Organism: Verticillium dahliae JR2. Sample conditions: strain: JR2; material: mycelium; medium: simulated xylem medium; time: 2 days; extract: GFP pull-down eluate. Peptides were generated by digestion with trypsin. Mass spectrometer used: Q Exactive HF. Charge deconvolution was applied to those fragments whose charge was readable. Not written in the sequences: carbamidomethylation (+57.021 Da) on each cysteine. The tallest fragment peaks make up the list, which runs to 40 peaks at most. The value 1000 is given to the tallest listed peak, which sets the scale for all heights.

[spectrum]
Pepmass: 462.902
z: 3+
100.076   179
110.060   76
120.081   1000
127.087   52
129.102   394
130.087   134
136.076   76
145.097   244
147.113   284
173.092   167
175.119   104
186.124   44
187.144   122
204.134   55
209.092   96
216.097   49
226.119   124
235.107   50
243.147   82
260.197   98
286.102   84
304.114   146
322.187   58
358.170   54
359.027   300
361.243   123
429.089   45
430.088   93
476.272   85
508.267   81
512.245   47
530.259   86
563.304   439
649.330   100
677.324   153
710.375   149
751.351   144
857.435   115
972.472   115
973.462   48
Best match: ATNKDFFSDTIK (confidence 99%)
Bonds covered: 9 of 11 | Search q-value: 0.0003 | Stretches of unproven order: A1-T2, N3-K4
Peak labels: 120.081 is Imm-F, 129.102 is y1-H2O, 130.087 is y1-NH3, 145.097 is a2, 147.113 is y1, 173.092 is b2, 216.097 is internal TN, 235.107 is internal FS, 243.147 is internal NK, 260.197 is y2, 286.102 is internal SDT-H2O, 304.114 is internal SDT, 358.170 is internal NKD, 361.243 is y3, 476.272 is y4, 512.245 is b5-H2O, 530.259 is b5, 563.304 is y5, 649.330 is y11-H2O++, 677.324 is b6, 710.375 is y6, 857.435 is y7, 972.472 is y8